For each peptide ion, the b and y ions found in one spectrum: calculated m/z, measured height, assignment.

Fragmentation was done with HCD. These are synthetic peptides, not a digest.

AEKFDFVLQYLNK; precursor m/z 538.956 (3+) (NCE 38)
<peaks>
• 147.1128 21 y1
• 201.0870 11 b2
• 261.1557 100 y2
• 296.1423 1 b5^2
• 329.1819 9 b3
• 369.6765 2 b6^2
• 374.2398 54 y3
• 389.7265 2 y6^2
• 476.2504 23 b4
• 537.3031 75 y4
• 591.2773 46 b5
• 621.3137 1 b10^2
• 665.3617 41 y5
• 738.3457 75 b6
• 778.4457 55 y6
• 837.4141 32 b7
• 877.5142 4 y7
• 950.4982 3 b8
</peaks>

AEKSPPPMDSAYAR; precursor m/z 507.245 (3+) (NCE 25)
<peaks>
• 175.1190 3 y1
• 201.0870 14 b2
• 205.1133 1 y3^2
• 240.6319 1 y4^2
• 246.1561 5 y2
• 257.1370 11 b5^2
• 284.1479 3 y5^2
• 305.6634 91 b6^2
• 329.1819 3 b3
• 341.6614 2 y6^2
• 354.1898 85 b7^2
• 409.2194 33 y3
• 416.2140 6 b4
• 419.7100 8 b8^2
• 455.7080 13 y8^2
• 477.2235 12 b9^2
• 480.2565 25 y4
• 504.2344 17 y9^2
• 513.2667 32 b5
• 520.7395 8 b10^2
• 552.7607 19 y10^2
• 556.2581 2 b11^2
• 567.2885 47 y5
• 596.2768 3 y11^2
• 610.3195 19 b6
• 660.3243 17 y12^2
• 682.3155 100 y6
• 707.3723 1 b7
• 724.8456 4 y13^2
• 813.3560 34 y7
• 838.4128 5 b8
• 910.4088 34 y8
• 953.4397 2 b9
• 1007.4615 2 y9
• 1040.4717 1 b10
• 1104.5143 1 y10
• 1111.5088 1 b11
• 1191.5463 1 y11
</peaks>

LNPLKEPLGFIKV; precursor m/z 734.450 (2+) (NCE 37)
<peaks>
• 118.0863 2 y1
• 228.1343 96 b2
• 246.1812 100 y2
• 325.1870 27 b3
• 359.2653 13 y3
• 438.2711 7 b4
• 453.2764 3 b8^2
• 506.3337 6 y4
• 515.8184 7 y9^2
• 563.3552 16 y5
• 572.3604 2 y10^2
• 620.8868 18 y11^2
• 676.4392 4 y6
• 677.9083 4 y12^2
• 695.4086 16 b6
• 773.4920 69 y7
• 902.5346 20 y8
• 962.5670 4 b9
• 1030.6295 35 y9
• 1109.6354 11 b10
• 1143.7136 14 y10
• 1240.7664 26 y11
</peaks>